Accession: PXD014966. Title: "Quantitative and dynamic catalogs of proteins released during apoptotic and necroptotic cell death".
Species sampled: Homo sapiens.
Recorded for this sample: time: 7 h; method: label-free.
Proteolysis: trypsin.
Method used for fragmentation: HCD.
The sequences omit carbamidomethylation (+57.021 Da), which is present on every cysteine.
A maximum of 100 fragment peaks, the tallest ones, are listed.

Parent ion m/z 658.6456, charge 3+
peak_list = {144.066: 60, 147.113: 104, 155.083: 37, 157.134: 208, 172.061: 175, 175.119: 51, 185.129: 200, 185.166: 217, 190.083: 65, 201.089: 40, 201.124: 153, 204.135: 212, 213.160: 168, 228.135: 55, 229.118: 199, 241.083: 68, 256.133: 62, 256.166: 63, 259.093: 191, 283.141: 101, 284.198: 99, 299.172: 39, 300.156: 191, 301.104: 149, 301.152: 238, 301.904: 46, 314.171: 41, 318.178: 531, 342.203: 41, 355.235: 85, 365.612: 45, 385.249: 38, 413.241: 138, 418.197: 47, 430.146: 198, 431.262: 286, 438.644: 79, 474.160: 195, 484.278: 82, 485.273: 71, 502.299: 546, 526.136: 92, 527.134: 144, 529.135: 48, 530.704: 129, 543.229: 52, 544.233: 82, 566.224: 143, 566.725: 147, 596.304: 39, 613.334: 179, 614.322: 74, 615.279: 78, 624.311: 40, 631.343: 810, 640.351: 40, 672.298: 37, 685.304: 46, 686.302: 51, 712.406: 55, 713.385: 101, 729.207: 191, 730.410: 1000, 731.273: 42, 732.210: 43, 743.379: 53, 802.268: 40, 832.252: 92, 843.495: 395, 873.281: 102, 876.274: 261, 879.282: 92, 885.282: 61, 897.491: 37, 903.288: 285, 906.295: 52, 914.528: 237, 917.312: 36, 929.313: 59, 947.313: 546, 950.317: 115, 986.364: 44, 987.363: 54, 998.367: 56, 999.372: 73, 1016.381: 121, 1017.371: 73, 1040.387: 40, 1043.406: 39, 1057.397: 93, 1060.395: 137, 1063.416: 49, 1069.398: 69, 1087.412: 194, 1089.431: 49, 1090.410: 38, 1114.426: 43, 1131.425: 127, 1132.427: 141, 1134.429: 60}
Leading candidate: GPGTSFEFALAIVEALNGK, carrying an iron(III) ion in place of three protons (+52.911 Da) at an undetermined site (prob. 0.90)
Source protein: Parkinson disease protein 7 (PARK7, Q99497)
Location: 157-175
Matched peaks: 147.113 -> y1+ | 155.083 -> b2+ | 157.134 -> int(AL-CO) | 185.129 -> int(AL) | 185.166 -> int(IV-CO) | 201.089 -> int(EA) | 201.124 -> int(VE-CO) | 204.135 -> y2+ | 213.160 -> int(IV) | 228.135 -> int(LN) | 229.118 -> int(VE) | 256.166 -> int(ALA) | 284.198 -> int(AIV) | 299.172 -> int(ALN) | 300.156 -> int(VEA) | 301.152 -> y3-NH3+ | 314.171 -> int(EAL) | 318.178 -> y3+ | 342.203 -> int(IVE) | 413.241 -> int(AIVE) | 431.262 -> y4+ | 485.273 -> y5-NH3+ | 502.299 -> y5+ | 613.334 -> y6-H2O+ | 614.322 -> y6-NH3+ | 631.343 -> y6+ | 712.406 -> y7-H2O+ | 713.385 -> y7-NH3+ | 729.207 -> b7+ | 730.410 -> y7+ | 843.495 -> y8+ | 876.274 -> b8+ | 914.528 -> y9+ | 947.313 -> b9+ | 1060.395 -> b10+ | 1131.425 -> b11+ | 1132.427 -> b11+ isotope